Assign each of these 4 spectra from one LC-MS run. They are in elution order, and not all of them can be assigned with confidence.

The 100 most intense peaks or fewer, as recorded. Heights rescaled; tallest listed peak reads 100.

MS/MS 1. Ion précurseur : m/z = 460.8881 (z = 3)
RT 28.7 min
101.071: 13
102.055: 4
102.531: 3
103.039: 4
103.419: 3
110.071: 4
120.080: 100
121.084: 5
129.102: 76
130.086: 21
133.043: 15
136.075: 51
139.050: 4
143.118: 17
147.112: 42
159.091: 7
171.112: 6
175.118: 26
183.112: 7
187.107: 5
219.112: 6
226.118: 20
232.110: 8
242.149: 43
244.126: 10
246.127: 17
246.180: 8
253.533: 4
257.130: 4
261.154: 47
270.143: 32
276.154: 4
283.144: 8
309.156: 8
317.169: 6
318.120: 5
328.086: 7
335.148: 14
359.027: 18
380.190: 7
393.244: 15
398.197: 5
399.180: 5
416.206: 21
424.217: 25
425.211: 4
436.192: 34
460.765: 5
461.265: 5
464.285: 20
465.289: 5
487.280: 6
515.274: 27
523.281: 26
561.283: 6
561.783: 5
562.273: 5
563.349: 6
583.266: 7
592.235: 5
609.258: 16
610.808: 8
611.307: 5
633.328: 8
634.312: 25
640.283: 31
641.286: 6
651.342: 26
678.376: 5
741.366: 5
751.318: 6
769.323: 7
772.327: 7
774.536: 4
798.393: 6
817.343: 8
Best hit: C(+57.02)VRVPEGFTC(+57.02)R [confident]
From protein: Latent-transforming growth factor beta-binding protein 4 (LTBP4, Q8N2S1); Residues whose order the peaks leave open: none
Assignments: 102.055 is imm E, 120.080 is imm F, 121.084 is imm F 13C, 133.043 is a1+, 175.118 is y1+, 232.110 is a2+, 318.120 is y2-NH3+, 335.148 is y2+, 398.197 is b3-H2O+, 399.180 is b3-NH3+, 416.206 is b3+, 436.192 is y3+, 487.280 is a4+, 515.274 is b4+, 561.283 is y9++, 561.783 is y9++ 13C, 583.266 is y4+, 610.808 is y10++, 611.307 is y10++ 13C, 640.283 is y5+, 641.286 is y5+ 13C, 741.366 is b6+, 751.318 is y6-H2O+, 769.323 is y6+, 798.393 is b7+

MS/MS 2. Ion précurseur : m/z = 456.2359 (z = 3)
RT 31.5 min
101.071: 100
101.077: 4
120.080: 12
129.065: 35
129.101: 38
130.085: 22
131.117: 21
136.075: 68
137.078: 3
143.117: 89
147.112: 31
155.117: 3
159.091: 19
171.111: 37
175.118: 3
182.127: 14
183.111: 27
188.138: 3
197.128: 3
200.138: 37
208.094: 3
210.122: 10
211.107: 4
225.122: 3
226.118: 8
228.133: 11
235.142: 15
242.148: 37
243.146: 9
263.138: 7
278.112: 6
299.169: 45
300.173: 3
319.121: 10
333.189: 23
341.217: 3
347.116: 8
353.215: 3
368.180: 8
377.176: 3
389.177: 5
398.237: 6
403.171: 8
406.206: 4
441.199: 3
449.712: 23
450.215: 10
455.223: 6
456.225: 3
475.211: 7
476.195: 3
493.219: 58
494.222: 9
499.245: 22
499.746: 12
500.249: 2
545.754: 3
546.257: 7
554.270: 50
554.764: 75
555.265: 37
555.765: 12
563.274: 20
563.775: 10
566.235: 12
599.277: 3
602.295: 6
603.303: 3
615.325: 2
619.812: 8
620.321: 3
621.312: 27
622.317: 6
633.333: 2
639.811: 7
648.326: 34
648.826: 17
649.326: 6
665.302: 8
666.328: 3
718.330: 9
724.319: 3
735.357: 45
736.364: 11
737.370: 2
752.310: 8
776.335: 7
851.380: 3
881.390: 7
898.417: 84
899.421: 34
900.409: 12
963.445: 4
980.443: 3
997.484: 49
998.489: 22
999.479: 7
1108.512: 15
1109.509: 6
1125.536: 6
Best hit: AGLQVYNKC(+57.02)WK [confident]
From protein: CD59 glycoprotein (CD59, P13987); Residues whose order the peaks leave open: none
Assignments: 101.071 is a2+, 129.065 is b2+, 129.101 is y1-H2O+, 130.085 is y1-NH3+, 136.075 is imm Y, 137.078 is imm Y 13C, 143.117 is internal GL-CO, 147.112 is y1+, 159.091 is imm W, 171.111 is internal GL, 200.138 is internal QV-CO, 228.133 is internal QV, 235.142 is internal VY-CO, 242.148 is b3+, 263.138 is internal VY, 278.112 is internal YN, 299.169 is internal GLQ, 300.173 is internal GLQ 13C, 319.121 is internal C(+57.02)W-CO, 333.189 is y2+, 341.217 is internal LQV, 347.116 is internal C(+57.02)W, 368.180 is y5++, 377.176 is internal VYN, 398.237 is internal GLQV, 403.171 is internal NKC(+57.02), 406.206 is internal YNK, 441.199 is y6-NH3++, 449.712 is y6++, 450.215 is y6++ 13C, 475.211 is y3-H2O+, 476.195 is y3-NH3+, 493.219 is y3+, 494.222 is y3+ 13C, 499.245 is y7++, 499.746 is y7++ 13C, 500.249 is y7++ 13C2, 554.764 is y8-NH3++, 555.265 is y8-NH3++ 13C, 555.765 is y8-NH3++ 13C2, 563.274 is y8++, 563.775 is y8++ 13C, 566.235 is internal YNKC(+57.02), 603.303 is y4-H2O+, 619.812 is y9++, 621.312 is y4+, 622.317 is y4+ 13C, 639.811 is y10-NH3++, 648.326 is y10++, 648.826 is y10++ 13C, 649.326 is y10++ 13C2, 718.330 is y5-NH3+, 735.357 is y5+, 736.364 is y5+ 13C, 737.370 is y5+ 13C2, 881.390 is y6-NH3+, 898.417 is y6+, 899.421 is y6+ 13C, 997.484 is y7+, 998.489 is y7+ 13C, 1108.512 is y8-NH3+, 1109.509 is y8-NH3+ 13C, 1125.536 is y8+

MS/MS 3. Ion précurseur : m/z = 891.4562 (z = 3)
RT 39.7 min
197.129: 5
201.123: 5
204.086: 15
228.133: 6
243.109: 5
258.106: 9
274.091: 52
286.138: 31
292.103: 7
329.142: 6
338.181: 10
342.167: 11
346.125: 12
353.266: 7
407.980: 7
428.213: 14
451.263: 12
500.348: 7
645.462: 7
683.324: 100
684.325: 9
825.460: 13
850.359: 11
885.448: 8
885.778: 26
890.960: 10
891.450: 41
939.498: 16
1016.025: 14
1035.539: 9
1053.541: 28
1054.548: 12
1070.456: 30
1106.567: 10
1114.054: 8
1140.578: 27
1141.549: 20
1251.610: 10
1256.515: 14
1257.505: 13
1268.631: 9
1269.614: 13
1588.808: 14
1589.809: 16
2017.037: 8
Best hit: AVDAALKKYNSQNQSNNQFVLYR via the M+1 peak [tentative] / AVDAALKKYNSQN(+0.98)QSNNQFVLYR [doubtful] / AVDAALKKYN(+0.98)SQNQSNNQFVLYR [doubtful] / AVDAALKKYNSQ(+0.98)NQSNNQFVLYR [doubtful]
From protein: Kininogen-1 (KNG1, P01042)
Assignments for the first candidate: 243.109 is internal QN, 258.106 is internal DAA, 286.138 is b3+, 338.181 is y2+, 428.213 is b5+, 451.263 is y3+, 683.324 is y11-NH3++, 825.460 is y6+, 885.448 is precursor-NH3+++, 885.778 is precursor-NH3+++ 13C, 939.498 is y7+, 1053.541 is y8+, 1054.548 is y8+ 13C, 1114.054 is y18-NH3++, 1140.578 is y9+, 1251.610 is y10-NH3+, 1268.631 is y10+

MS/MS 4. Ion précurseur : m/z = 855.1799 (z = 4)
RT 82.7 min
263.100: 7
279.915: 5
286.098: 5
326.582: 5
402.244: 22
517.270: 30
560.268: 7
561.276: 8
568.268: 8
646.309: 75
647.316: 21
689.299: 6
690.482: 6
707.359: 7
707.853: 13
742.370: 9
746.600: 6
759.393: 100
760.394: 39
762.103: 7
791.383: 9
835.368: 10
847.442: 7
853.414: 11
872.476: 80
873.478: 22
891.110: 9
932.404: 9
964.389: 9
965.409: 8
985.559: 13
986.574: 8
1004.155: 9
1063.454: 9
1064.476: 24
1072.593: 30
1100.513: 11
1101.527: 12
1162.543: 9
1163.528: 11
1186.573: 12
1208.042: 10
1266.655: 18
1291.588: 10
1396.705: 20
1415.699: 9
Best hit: QKDVDKEFYLFPTVFDENESLLLEDNIR via the M+1 peak [fairly confident]
From protein: Ceruloplasmin (CP, P00450); Residues whose order the peaks leave open: Q1-F11, P12-E19, N26-R28
Assignments: 263.100 is internal FD, 402.244 is y3+, 517.270 is y4+, 560.268 is internal PTVFD, 561.276 is internal PTVFD 13C, 568.268 is b5-H2O+, 646.309 is y5+, 647.316 is y5+ 13C, 707.359 is b11++, 742.370 is y6-NH3+, 759.393 is y6+, 760.394 is y6+ 13C, 872.476 is y7+, 873.478 is y7+ 13C, 985.559 is y8+, 1072.593 is y9+, 1208.042 is b20-NH3++

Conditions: The sample is from Homo sapiens. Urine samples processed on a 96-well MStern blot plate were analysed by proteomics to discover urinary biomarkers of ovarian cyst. Sample details: material: urine; method: MStern blot, Q Exactive, 75 min gradient, DDA. Protease used: trypsin. Spectra were acquired by HCD fragmentation.